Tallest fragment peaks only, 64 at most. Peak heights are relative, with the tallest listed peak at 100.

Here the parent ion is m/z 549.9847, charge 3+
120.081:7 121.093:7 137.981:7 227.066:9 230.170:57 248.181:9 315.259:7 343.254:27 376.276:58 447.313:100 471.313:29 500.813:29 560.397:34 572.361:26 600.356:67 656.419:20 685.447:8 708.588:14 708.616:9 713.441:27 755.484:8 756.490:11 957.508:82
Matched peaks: 376.276 = y(1); 447.313 = y(2); 560.397 = y(3); 343.254 = b(1); 471.313 = b(2); 600.356 = b(3); 713.441 = b(4); 957.508 = b(6); 315.259 = a(1); 572.361 = a(3); 685.447 = a(4); 230.170 = intact tag
ID: (tmt)-IQELEDMLAK(tmt)
Est. probability: 0.99
Alternative assignments: none found
Chemical formula: C67[13C]8H128N14[15N]2O22S | Error: +0.2 ppm | Intensity explained: 80% | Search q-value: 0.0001 | Observed mass: 1646.932 Da

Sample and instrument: The biological source of the sample is Mus musculus. Sample details: material: liver. Peptides were produced with trypsin as the protease. Instrument for these spectra: Q Exactive HF.